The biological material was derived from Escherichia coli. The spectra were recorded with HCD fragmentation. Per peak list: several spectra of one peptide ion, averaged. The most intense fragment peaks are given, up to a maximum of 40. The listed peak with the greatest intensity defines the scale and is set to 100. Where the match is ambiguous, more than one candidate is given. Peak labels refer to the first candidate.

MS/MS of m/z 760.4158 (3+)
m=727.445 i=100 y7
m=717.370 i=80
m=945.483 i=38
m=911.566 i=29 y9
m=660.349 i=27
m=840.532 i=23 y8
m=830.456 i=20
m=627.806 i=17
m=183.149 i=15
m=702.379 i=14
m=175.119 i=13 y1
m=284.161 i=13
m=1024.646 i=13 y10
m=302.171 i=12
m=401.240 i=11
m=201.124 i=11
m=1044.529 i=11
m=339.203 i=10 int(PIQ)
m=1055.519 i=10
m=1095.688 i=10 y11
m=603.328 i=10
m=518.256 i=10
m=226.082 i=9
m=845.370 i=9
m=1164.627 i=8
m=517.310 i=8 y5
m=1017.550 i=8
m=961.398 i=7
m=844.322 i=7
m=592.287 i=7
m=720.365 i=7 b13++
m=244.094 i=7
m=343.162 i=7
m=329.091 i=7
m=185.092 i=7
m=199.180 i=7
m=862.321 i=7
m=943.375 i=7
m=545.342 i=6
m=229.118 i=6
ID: KGFHN[Deamidated]C[Carbamidomethyl]TPIQALALPLTLAGR - highly likely
Modified residues: deamidation on N5 and carbamidomethylation on C6 | Molecular formula: C102H167N29O28S | Monoisotopic mass: 2278.2256 Da | Explained intensity: 34%